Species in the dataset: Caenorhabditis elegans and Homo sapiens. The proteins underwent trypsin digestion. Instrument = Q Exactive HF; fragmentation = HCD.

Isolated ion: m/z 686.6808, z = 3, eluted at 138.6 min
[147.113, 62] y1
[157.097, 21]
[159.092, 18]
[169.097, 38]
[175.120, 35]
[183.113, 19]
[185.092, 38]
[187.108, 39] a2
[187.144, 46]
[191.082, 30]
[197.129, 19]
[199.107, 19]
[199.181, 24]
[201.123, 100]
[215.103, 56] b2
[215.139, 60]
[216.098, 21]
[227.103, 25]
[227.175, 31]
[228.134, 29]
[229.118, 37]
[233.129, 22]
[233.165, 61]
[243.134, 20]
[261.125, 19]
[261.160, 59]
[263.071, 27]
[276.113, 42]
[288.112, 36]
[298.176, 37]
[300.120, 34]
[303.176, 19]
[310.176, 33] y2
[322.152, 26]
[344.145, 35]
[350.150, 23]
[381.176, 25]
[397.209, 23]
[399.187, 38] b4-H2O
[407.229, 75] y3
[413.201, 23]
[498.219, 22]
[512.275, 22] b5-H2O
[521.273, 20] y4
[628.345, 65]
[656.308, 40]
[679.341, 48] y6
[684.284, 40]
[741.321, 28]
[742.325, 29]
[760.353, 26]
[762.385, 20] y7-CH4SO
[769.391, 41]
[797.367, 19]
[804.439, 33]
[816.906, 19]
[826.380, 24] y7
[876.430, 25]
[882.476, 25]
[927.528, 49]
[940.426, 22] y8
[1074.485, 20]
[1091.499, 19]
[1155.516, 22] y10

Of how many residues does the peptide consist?
Residue count: 18.

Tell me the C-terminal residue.
Lysine, i.e. K.

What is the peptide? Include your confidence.
VDTTILFLNTNM(+15.99)GTNPYK [99%]
Likely interfering peptide: DLDM(+15.99)LLMQSYK/2 at m/z 686.83, with 229.118 = b2 | 344.145 = b3 | 397.209 = y3 | 656.308 = y5 | 769.391 = y6 | 882.476 = y7